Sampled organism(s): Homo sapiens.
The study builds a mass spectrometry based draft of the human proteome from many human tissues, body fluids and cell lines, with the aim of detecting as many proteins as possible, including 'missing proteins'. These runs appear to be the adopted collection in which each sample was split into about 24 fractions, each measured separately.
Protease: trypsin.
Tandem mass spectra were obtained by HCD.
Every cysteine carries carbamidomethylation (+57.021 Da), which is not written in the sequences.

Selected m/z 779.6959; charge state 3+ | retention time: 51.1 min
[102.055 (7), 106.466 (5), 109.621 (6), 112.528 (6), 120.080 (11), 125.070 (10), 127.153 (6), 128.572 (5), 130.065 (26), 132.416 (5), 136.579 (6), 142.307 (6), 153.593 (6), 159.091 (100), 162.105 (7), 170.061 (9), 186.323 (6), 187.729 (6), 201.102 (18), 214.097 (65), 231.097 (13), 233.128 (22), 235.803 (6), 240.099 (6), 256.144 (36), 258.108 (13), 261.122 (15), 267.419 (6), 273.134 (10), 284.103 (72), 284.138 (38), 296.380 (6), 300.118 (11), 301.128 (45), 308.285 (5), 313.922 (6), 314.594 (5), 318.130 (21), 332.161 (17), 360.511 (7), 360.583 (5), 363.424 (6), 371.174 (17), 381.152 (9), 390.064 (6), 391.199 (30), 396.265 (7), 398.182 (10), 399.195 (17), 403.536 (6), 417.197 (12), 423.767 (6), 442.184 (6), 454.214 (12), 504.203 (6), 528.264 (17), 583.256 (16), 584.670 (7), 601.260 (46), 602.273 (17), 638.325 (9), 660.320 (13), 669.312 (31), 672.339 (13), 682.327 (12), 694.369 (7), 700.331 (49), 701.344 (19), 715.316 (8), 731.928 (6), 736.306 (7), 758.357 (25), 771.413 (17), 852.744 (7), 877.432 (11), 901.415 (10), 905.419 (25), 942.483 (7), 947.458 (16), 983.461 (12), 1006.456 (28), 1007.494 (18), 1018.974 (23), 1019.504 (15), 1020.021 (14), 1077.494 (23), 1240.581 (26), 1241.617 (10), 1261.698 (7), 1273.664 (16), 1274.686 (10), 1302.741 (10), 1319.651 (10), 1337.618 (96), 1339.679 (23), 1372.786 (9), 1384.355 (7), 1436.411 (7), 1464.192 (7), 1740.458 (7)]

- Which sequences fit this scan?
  {"WNPWSTEVPYATFTEHPM(+15.99)K": "99%"}

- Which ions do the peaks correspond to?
  * 102.06 = imm(E)
* 120.08 = imm(F)
* 159.09 = imm(W)
* 273.13 = a_2+
* 284.10 = b_2-NH3+
* 300.12 = int. STE-H2O
* 301.13 = b_2+
* 318.13 = int. STE
* 332.16 = int. PYA
* 371.17 = int. PWS
* 381.15 = b_3-NH3+
* 391.20 = y_3+
* 398.18 = b_3+
* 417.20 = int. STEV
* 528.26 = y_4+
* 601.26 = int. PWSTE
* 660.32 = y_11-H2O++
* 669.31 = y_11++
* 700.33 = int. PWSTEV
* 758.36 = y_6+
* 905.42 = y_7+
* 1006.46 = y_8+
* 1018.97 = y_17++
* 1077.49 = y_9+
* 1240.58 = y_10+
* 1337.62 = y_11+

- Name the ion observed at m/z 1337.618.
  m/z 1337.618 = y_11+; the last 11 residues (PYATFTEHPMK), charge 1+.

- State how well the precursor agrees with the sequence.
  The theoretical m/z is 779.6930, which gives an error of +3.7 ppm.

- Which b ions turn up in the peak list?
  b2 and b3.